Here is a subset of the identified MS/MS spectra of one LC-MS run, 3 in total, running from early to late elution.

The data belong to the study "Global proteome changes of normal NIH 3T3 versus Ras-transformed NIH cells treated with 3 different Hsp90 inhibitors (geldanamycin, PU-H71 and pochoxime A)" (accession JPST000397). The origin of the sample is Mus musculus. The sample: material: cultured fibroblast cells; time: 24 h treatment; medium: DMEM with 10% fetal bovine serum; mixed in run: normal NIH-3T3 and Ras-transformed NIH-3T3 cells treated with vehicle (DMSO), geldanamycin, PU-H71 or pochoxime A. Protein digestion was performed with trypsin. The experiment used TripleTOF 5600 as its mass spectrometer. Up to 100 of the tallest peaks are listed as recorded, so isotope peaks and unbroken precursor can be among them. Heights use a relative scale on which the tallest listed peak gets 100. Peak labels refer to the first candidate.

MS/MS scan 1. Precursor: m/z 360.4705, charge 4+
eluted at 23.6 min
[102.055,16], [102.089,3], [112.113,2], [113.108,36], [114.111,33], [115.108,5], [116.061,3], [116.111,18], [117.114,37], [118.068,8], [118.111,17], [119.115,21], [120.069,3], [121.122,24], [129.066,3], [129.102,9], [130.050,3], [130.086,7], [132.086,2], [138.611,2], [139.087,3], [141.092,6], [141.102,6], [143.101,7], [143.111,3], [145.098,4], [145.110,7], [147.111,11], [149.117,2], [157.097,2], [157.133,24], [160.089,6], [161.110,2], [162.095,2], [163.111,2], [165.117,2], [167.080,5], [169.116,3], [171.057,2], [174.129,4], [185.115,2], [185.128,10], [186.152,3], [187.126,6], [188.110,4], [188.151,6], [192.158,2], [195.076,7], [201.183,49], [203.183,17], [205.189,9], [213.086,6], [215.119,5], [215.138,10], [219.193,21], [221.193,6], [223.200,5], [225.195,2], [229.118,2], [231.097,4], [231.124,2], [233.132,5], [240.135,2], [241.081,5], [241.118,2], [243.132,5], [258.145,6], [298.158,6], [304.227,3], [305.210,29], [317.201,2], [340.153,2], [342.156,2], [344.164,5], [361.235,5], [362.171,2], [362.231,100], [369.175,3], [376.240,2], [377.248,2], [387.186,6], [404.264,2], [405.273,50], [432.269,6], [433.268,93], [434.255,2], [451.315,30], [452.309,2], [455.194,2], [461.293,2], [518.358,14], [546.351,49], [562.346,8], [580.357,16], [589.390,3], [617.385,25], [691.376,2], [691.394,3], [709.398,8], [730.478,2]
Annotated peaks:
mz,ion
451.315,y1
580.357,y2
709.398,y3
362.231,b1
433.268,b2
546.351,b3
617.385,b4
562.346,y2-18
691.394,y3-18
405.273,a2
518.358,a3
589.390,a4
157.133,AL-28 internal
185.128,AL internal
215.138,LE-28 internal
243.132,LE internal
102.055,immonium E
305.210,intact tag
113.108,reporter
114.111,reporter
115.108,reporter
116.111,reporter
117.114,reporter
118.111,reporter
119.115,reporter
121.122,reporter
Leading candidate: (itraq8)-GALALEEK(itraq8)
ID confidence: very high

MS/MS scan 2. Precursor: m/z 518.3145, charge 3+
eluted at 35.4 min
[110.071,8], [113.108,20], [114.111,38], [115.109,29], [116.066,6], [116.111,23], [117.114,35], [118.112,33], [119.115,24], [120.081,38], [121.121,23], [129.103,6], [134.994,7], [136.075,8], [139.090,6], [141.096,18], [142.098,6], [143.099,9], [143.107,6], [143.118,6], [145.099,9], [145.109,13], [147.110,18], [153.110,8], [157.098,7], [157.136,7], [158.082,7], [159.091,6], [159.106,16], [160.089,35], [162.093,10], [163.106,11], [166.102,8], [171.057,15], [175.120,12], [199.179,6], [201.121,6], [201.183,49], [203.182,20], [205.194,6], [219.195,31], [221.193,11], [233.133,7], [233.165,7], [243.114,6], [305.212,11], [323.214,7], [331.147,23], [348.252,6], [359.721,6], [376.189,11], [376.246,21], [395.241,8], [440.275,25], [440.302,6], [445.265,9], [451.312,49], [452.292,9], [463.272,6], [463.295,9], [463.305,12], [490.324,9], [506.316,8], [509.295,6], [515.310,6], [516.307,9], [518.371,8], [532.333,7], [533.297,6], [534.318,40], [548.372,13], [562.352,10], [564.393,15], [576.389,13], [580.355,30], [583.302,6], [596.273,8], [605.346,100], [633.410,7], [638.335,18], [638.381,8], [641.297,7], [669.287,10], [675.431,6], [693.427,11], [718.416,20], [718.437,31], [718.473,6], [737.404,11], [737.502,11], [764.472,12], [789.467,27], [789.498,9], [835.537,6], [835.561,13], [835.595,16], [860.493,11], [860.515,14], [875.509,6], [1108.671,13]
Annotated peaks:
mz,ion
451.312,y1
580.355,y2
693.427,y3
764.472,y4
376.246,b1
463.272,b2
534.318,b3
605.346,b4
718.437,b5
789.467,b6
860.515,b7
562.352,y2-18
675.431,y3-18
445.265,b2-18
516.307,b3-18
348.252,a1
506.316,a3
305.212,intact tag
113.108,reporter
114.111,reporter
115.109,reporter
116.111,reporter
117.114,reporter
118.112,reporter
119.115,reporter
121.121,reporter
Leading candidate: (itraq8)-ASAALAALEK(itraq8)
ID confidence: very high

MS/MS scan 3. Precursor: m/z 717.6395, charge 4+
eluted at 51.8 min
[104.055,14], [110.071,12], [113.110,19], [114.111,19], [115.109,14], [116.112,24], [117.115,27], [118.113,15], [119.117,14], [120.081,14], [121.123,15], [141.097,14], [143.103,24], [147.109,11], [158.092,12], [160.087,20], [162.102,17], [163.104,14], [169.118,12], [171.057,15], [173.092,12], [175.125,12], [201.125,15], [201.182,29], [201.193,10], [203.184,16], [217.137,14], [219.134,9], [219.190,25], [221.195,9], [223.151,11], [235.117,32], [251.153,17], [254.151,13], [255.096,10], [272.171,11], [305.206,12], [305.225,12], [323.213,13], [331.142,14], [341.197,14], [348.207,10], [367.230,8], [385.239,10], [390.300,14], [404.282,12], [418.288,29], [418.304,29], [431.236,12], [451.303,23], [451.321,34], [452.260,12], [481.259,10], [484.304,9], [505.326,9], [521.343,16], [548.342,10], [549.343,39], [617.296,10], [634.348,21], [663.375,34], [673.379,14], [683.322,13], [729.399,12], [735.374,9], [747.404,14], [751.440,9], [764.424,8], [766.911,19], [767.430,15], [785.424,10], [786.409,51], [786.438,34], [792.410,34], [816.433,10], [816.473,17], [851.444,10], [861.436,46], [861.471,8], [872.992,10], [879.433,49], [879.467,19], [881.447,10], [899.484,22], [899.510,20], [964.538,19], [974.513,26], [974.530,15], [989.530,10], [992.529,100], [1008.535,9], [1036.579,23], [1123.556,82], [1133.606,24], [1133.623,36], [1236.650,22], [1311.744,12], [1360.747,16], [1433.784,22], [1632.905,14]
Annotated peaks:
mz,ion
451.321,y1
729.399,y3
786.438,y4
899.510,y5
1036.579,y6
1133.623,y7
1360.747,y9
766.911,y11(2+)
872.992,y13(2+)
418.304,b1
549.343,b2
663.375,b3
792.410,b4
879.467,b5
992.529,b6
1123.556,b7
1236.650,b8
548.342,y2-18
861.436,b5-18
974.530,b6-18
390.300,a1
521.343,a2
764.424,a4
964.538,a6
104.055,immonium M
110.071,immonium H
113.110,reporter
114.111,reporter
115.109,reporter
116.112,reporter
117.115,reporter
118.113,reporter
119.117,reporter
121.123,reporter
Leading candidate: (itraq8)-LMNESLMLVTALNPHIGYDK(itraq8)
ID confidence: very high